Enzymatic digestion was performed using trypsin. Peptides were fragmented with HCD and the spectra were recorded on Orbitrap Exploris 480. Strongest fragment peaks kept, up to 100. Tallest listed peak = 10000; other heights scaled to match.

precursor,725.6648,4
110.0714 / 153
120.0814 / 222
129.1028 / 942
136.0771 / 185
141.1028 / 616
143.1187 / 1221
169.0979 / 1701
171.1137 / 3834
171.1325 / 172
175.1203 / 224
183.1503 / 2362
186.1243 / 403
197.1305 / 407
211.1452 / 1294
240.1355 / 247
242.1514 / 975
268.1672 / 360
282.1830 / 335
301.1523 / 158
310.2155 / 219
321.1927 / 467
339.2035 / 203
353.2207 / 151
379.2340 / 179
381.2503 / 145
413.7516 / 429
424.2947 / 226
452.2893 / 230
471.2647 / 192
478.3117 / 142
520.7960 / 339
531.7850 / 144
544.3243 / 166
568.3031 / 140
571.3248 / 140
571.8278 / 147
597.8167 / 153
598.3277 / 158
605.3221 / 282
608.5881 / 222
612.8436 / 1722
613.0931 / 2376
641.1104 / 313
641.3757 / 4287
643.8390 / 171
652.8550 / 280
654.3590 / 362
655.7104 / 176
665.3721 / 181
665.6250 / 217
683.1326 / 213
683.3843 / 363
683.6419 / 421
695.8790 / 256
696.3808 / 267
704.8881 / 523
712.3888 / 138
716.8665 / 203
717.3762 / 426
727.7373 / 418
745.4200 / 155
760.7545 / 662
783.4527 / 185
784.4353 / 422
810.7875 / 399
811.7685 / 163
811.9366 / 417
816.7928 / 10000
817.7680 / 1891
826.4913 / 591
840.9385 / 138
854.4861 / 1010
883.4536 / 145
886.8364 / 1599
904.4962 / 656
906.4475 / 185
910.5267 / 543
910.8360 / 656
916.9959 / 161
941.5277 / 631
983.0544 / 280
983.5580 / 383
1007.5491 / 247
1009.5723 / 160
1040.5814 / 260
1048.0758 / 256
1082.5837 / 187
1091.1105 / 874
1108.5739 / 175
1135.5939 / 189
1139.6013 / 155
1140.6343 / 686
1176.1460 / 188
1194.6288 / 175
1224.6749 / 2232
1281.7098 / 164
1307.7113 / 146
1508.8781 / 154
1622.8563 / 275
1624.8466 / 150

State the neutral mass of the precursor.
2898.630 Da, from (m/z − 1.00728) × 4.

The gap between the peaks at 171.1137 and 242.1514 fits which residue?
The difference is 71.0377, which corresponds to alanine (A), residue mass 71.0371.

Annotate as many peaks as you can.
y1 at 175.12, y6 at 544.32, y7 at 641.38, y7^2+ at 321.19, y9 at 826.49, y9^2+ at 413.75, y10 at 941.53, y10^2+ at 471.26, y11 at 1040.58, y11^2+ at 520.80, y12^2+ at 571.32, y16^2+ at 783.45, y19^2+ at 983.05, y19^3+ at 655.71, y21^2+ at 1091.11, y21^3+ at 727.74, y22^2+ at 1140.63, y22^3+ at 760.75, y23^2+ at 1176.15, y23^3+ at 784.44, y24^2+ at 1224.67, y24^3+ at 816.79, y25^3+ at 854.49, y26^3+ at 886.84, y27^3+ at 910.53, y27^4+ at 683.13, b2 at 171.11, b3 at 242.15, b4 at 339.20, b5 at 452.29, y21-17^2+ at 1082.58, a2 at 143.12, a5 at 424.29, int AP-28 at 141.10, int AP at 169.10, int PL-28 at 183.15, int GK at 186.12, int PL at 211.15, int AAP at 240.14, int PAV at 268.17, int APL at 282.18, int DGK at 301.15, int AAPL at 353.22, int APLP at 379.23, int LPAV at 381.25, y12^2+ 13C at 571.83, y27^4+ 13C at 683.38, y19^2+ 13C at 983.56

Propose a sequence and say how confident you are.
VAAPLPAVSEGWRPTLLTVDGKPAGGLAR 99%